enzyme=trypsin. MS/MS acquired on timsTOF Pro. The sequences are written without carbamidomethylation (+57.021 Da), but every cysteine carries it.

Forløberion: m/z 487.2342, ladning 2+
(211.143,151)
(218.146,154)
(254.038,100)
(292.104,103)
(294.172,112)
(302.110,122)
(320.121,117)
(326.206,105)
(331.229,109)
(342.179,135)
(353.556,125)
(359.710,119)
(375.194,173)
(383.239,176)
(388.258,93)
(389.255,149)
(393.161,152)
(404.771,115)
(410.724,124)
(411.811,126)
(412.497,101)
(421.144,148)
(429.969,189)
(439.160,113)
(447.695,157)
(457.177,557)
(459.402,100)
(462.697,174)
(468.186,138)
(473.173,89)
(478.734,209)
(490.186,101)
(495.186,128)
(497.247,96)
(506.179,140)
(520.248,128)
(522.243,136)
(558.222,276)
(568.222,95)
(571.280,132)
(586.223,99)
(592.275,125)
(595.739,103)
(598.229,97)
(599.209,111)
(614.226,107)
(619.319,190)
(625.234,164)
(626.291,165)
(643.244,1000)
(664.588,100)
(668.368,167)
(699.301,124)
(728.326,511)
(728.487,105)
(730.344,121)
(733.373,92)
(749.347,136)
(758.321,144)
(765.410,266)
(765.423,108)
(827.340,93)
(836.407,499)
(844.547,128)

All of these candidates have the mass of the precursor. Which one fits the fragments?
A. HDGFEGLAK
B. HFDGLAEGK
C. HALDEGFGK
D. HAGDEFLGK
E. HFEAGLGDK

A, i.e. HDGFEGLAK. Compare the matched b and y ions: 7 for A, 2 for B, 1 for C, 1 for D and 1 for E.

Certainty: high
Fragment assignments: 218.146 = y2 | 292.104 = b3-H2O | 320.121 = internal DGF | 331.229 = y3 | 388.258 = y4 | 439.160 = b4-H2O | 457.177 = b4 | 478.734 = precursor-NH3++ | 558.222 = a5 | 568.222 = b5-H2O | 586.223 = b5 | 625.234 = b6-H2O | 643.244 = b6 | 836.407 = y8